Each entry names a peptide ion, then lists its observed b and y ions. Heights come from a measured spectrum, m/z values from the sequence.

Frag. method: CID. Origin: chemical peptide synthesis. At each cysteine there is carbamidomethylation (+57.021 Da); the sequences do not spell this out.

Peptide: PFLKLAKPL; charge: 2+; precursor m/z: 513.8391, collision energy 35
- [229.155, 100] [y2+]
- [243.657, 2] [b4++]
- [245.128, 41] [b2+]
- [271.189, 3] [y5++]
- [300.199, 7] [b5++]
- [357.250, 20] [y3+]
- [358.213, 31] [b3+]
- [391.779, 12] [y7++]
- [399.765, 15] [b7++]
- [428.287, 20] [y4+]
- [448.292, 62] [b8++]
- [465.313, 22] [y8++]
- [486.307, 52] [b4+]
- [541.371, 26] [y5+]
- [599.392, 32] [b5+]
- [669.466, 56] [y6+]
- [670.429, 83] [b6+]
- [782.550, 58] [y7+]
- [798.524, 89] [b7+]
- [895.576, 7] [b8+]
- [929.618, 8] [y8+]

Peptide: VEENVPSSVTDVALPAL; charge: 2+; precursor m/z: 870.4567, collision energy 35
- [300.192, 25] [y3+]
- [413.276, 16] [y4+]
- [472.204, 5] [b4+]
- [484.313, 23] [y5+]
- [571.272, 52] [b5+]
- [583.381, 9] [y6+]
- [668.325, 7] [b6+]
- [698.408, 5] [y7+]
- [755.357, 5] [b7+]
- [799.456, 25] [y8+]
- [842.389, 61] [b8+]
- [898.524, 4] [y9+]
- [941.457, 20] [b9+]
- [1042.505, 4] [b10+]
- [1072.589, 4] [y11+]
- [1157.532, 5] [b11+]
- [1169.641, 100] [y12+]
- [1256.600, 20] [b12+]
- [1268.710, 4] [y13+]
- [1327.638, 27] [b13+]
- [1440.722, 77] [b14+]
- [1511.795, 2] [y15+]

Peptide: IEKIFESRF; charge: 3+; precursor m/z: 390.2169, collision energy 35
- [166.086, 2] [y1+]
- [243.134, 8] [b2+]
- [316.194, 3] [b5++]
- [343.169, 6] [y5++]
- [371.229, 6] [b3+]
- [380.716, 6] [b6++]
- [409.219, 16] [y3+]
- [463.758, 49] [y7++]
- [484.313, 2] [b4+]
- [502.282, 2] [b8++]
- [528.280, 100] [y8++]
- [538.262, 12] [y4+]
- [685.330, 6] [y5+]
- [798.414, 6] [y6+]

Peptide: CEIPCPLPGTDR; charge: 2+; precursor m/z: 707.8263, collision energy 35
- [290.081, 15] [b2+]
- [403.165, 37] [b3+]
- [448.215, 2] [y4+]
- [506.748, 13] [y9++]
- [545.268, 27] [y5+]
- [563.290, 9] [y10++]
- [660.248, 6] [b5+]
- [755.405, 13] [y7+]
- [870.385, 23] [b7+]
- [915.435, 2] [y8+]
- [1012.488, 100] [y9+]
- [1125.507, 6] [b10+]
- [1240.534, 1] [b11+]

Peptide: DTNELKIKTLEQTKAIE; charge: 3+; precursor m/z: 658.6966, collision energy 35
- [217.082, 4] [b2+]
- [261.145, 10] [y2+]
- [331.125, 3] [b3+]
- [332.182, 2] [y3+]
- [345.195, 2] [y6++]
- [460.277, 23] [y4+]
- [466.258, 3] [y8++]
- [471.766, 7] [b8++]
- [516.782, 2] [y9++]
- [522.290, 14] [b9++]
- [561.324, 20] [y5+]
- [573.251, 15] [b5+]
- [578.832, 11] [b10++]
- [580.830, 28] [y10++]
- [637.372, 28] [y11++]
- [643.354, 16] [b11++]
- [689.383, 18] [y6+]
- [701.346, 36] [b6+]
- [707.383, 2] [b12++]
- [757.907, 60] [b13++]
- [814.430, 29] [b7+]
- [818.425, 32] [y7+]
- [822.483, 64] [y14++]
- [857.473, 79] [b15++]
- [879.504, 35] [y15++]
- [914.015, 100] [b16++]
- [930.028, 1] [y16++]
- [931.509, 11] [y8+]
- [942.525, 23] [b8+]
- [1032.557, 11] [y9+]
- [1043.573, 2] [b9+]
- [1156.657, 2] [b10+]
- [1160.652, 1] [y10+]
- [1285.700, 1] [b11+]

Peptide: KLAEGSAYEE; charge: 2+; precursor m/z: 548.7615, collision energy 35
- [242.186, 3] [b2+]
- [277.103, 19] [y2+]
- [313.223, 10] [b3+]
- [410.714, 3] [b8++]
- [440.166, 18] [y3+]
- [442.266, 19] [b4+]
- [475.235, 32] [b9++]
- [499.287, 6] [b5+]
- [511.203, 11] [y4+]
- [586.320, 14] [b6+]
- [598.235, 2] [y5+]
- [655.257, 14] [y6+]
- [657.357, 27] [b7+]
- [784.300, 15] [y7+]
- [820.420, 72] [b8+]
- [855.337, 6] [y8+]
- [949.463, 100] [b9+]

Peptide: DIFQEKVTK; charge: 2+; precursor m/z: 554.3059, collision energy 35
- [229.118, 9] [b2+]
- [248.160, 7] [y2+]
- [347.229, 7] [y3+]
- [366.716, 1] [y6++]
- [376.187, 4] [b3+]
- [440.250, 100] [y7++]
- [475.324, 12] [y4+]
- [481.253, 3] [b8++]
- [496.792, 46] [y8++]
- [504.245, 3] [b4+]
- [604.366, 20] [y5+]
- [633.288, 8] [b5+]
- [732.425, 26] [y6+]
- [761.383, 3] [b6+]
- [860.451, 13] [b7+]
- [879.493, 47] [y7+]
- [961.499, 10] [b8+]

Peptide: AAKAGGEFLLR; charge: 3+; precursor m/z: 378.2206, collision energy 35
- [143.081, 2] [b2+]
- [175.119, 2] [y1+]
- [201.147, 2] [y3++]
- [274.681, 7] [y4++]
- [288.203, 8] [y2+]
- [293.153, 4] [b7++]
- [342.214, 1] [b4+]
- [366.687, 100] [b8++]
- [401.287, 12] [y3+]
- [423.229, 3] [b9++]
- [495.790, 12] [y9++]
- [531.309, 5] [y10++]
- [548.355, 4] [y4+]
- [585.299, 5] [b7+]
- [732.367, 2] [b8+]

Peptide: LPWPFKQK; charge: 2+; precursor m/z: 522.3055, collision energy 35
- [211.144, 14] [b2+]
- [275.171, 6] [y2+]
- [275.671, 21] [y4++]
- [324.197, 1] [y5++]
- [385.223, 3] [b6++]
- [397.223, 32] [b3+]
- [403.266, 2] [y3+]
- [417.237, 100] [y6++]
- [449.253, 4] [b7++]
- [465.763, 92] [y7++]
- [494.276, 93] [b4+]
- [550.335, 6] [y4+]
- [641.345, 3] [b5+]
- [647.388, 90] [y5+]
- [769.440, 10] [b6+]
- [833.467, 34] [y6+]
- [897.498, 5] [b7+]
- [930.520, 3] [y7+]